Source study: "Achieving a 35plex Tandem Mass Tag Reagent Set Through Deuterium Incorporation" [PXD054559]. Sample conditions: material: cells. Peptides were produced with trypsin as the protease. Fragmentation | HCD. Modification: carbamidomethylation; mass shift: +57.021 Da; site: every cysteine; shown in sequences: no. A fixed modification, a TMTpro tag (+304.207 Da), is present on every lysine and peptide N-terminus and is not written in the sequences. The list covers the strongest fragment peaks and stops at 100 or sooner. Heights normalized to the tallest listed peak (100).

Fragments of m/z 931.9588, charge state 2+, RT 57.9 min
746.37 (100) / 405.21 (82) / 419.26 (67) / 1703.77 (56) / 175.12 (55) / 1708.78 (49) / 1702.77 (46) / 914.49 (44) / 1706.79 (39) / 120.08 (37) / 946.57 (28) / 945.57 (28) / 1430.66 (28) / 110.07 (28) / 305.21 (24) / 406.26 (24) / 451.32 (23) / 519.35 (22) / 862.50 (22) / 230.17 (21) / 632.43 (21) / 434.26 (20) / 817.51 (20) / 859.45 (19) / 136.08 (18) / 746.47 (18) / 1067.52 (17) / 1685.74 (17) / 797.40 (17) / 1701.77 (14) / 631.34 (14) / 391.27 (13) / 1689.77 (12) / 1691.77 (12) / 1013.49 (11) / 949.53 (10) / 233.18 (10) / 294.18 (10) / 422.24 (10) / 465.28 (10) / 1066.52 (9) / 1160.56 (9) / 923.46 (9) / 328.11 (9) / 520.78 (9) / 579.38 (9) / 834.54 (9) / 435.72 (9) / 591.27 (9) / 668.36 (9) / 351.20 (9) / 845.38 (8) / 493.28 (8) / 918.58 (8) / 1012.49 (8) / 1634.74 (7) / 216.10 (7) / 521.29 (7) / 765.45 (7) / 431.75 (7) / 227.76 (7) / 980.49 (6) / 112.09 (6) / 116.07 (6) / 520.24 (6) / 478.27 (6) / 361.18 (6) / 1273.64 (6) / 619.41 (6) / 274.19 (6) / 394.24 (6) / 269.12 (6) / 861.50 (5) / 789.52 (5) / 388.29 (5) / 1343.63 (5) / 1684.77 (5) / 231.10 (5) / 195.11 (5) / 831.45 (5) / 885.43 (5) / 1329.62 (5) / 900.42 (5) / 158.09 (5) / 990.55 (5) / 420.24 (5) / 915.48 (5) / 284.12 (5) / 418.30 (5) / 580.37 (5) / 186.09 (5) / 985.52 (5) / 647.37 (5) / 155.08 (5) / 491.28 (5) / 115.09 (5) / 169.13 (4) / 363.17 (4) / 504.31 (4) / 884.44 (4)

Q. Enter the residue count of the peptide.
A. 13 residues long.

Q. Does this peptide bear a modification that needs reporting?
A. No.

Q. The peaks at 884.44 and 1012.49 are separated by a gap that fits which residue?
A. Here the gap is 128.05, a match for glutamine (Q) with its residue mass of 128.06.

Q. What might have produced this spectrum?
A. ESFESQFLADTER (high, 99%)

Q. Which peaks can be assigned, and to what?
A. 405.21: y3 | 175.12: y1 | 120.08: F immonium | 305.21: whole tag | 406.26: a1 | 434.26: b1 | 797.40: b4 | 1066.52: y9 | 591.27: y5 | 668.36: b3 | 1012.49: b6 | 521.29: b2 | 112.09: R-NH3 immonium | 520.24: y4 | 158.09: y1-NH3 | 363.17: int. SQF | 884.44: b5
Probably mixed in: TLLNAQPPVGAAYQDSPGEQK (3+), giving 451.32: y1 | 519.35: b2 | 579.38: y2 | 632.43: b3 | 746.47: b4 | 765.45: y4 | 817.51: b5 | 862.50: y5 | 945.57: b6 | 949.53: y6